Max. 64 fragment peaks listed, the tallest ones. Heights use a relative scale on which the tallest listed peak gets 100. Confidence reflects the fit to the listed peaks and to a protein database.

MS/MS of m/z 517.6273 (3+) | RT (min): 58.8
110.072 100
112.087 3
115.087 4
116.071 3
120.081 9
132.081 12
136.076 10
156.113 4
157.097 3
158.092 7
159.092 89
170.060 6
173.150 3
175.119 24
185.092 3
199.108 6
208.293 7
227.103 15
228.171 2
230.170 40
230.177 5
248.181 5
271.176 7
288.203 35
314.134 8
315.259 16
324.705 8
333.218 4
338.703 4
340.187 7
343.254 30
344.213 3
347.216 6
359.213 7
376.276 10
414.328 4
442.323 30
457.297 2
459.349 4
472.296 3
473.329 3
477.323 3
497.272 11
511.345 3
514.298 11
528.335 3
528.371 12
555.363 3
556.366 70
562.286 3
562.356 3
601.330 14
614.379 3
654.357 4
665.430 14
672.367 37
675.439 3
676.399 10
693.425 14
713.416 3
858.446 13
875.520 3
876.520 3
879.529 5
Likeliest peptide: [+229.1629]-IVNHWASPELR
How sure: firm, 99%
Elemental formula: C68[13C]4H112N19[15N]O18
Mass error: +2.1 ppm
Bond coverage: 9 of 10
Order not fixed by the main ion series: P8-E9
Marked peaks: 110.07 is Imm-H; 112.09 is Imm-R-NH3; 157.10 is internal SP-CO; 158.09 is y1-NH3; 159.09 is Imm-W; 175.12 is y1; 185.09 is internal SP; 199.11 is internal PE-CO; 227.10 is internal PE; 230.17 is intact tag; 271.18 is y2-NH3; 288.20 is y2; 314.13 is internal SPE; 315.26 is a1; 338.70 is b4-NH3(2+); 340.19 is internal PEL; 343.25 is b1; 347.22 is b4(2+); 414.33 is a2; 442.32 is b2; 497.27 is y4-NH3; 514.30 is y4; 528.37 is a3; 556.37 is b3; 601.33 is y5; 654.36 is y6-H2O; 665.43 is a4; 672.37 is y6; 676.40 is b4-NH3; 693.43 is b4; 858.45 is y7

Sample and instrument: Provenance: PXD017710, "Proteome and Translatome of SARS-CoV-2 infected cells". Derived from Homo sapiens. Sample details: run type: fraction series; material: cells; fraction: 6. Proteolysis: trypsin. The mass spectrometer used was Q Exactive HF, with HCD as the fragmentation method.